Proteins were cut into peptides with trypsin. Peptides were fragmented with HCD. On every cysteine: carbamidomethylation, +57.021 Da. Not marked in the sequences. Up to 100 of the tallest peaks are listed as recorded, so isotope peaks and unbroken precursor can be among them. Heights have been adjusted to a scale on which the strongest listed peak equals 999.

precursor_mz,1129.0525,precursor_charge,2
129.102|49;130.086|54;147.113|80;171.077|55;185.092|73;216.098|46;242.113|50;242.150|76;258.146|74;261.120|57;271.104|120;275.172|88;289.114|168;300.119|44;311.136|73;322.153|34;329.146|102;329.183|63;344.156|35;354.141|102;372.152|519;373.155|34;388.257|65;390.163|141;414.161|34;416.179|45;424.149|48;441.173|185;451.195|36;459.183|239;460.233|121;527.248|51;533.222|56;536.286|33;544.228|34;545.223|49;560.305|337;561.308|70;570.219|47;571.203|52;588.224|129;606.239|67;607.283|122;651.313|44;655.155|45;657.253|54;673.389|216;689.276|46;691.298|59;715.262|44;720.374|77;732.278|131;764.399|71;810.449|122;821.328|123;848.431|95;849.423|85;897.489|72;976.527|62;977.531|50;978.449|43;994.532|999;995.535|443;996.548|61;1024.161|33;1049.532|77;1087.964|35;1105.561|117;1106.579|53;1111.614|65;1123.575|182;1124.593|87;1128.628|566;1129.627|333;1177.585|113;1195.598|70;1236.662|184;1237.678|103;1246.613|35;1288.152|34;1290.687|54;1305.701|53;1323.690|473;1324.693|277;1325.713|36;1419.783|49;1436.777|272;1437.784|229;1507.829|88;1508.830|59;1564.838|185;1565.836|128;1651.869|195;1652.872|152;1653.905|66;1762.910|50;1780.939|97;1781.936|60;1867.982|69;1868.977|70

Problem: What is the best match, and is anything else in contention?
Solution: [Carbamyl]-SGTTSESGALSLEPSHIGDLQK, probability 99%

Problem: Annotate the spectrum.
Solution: 994.532: y9+ | 372.152: b4-H2O+ | 1323.690: y12+ | 995.535: y9+ isotope | 560.305: y5+ | 1324.693: y12+ isotope | 1436.777: y13+ | 459.183: b5-H2O+ | 1437.784: y13+ isotope | 673.389: y6+ | 1651.869: y16+ | 1564.838: y15+ | 1236.662: y11+ | 1123.575: y10+ | 289.114: b3+ | 1652.872: y16+ isotope | 390.163: b4+ | 732.278: b8-H2O+ | 588.224: b6-H2O+ | 1565.836: y15+ isotope | 821.328: b9+ | 607.283: internal PSHIGD | 810.449: y7+ | 271.104: b3-H2O+ | 1105.561: y10-H2O+ | 275.172: y2+ | 147.113: y1+ | 242.150: internal LQ | 258.146: y2-NH3+ | 185.092: internal PS | 897.489: y8+ | 561.308: y5+ isotope | 606.239: b6+ | 388.257: y3+ | 329.183: internal SGAL | 976.527: y9-H2O+ | 261.120: a3+ | 130.086: y1-NH3+ | 977.531: y9-H2O+ isotope | 1762.910: y17-H2O+ | 129.102: y1-H2O+ | 216.098: internal SGA | 451.195: internal EPSH | 373.155: b4-H2O+ isotope | 322.153: internal PSH

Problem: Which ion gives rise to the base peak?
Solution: The signal at m/z 994.532 corresponds to y9+, namely the last 9 residues (PSHIGDLQK), charge 1+.

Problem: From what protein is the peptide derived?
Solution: FMR1-interacting protein NUFIP2 (NUFIP2, Q7Z417), residues 582 to 603.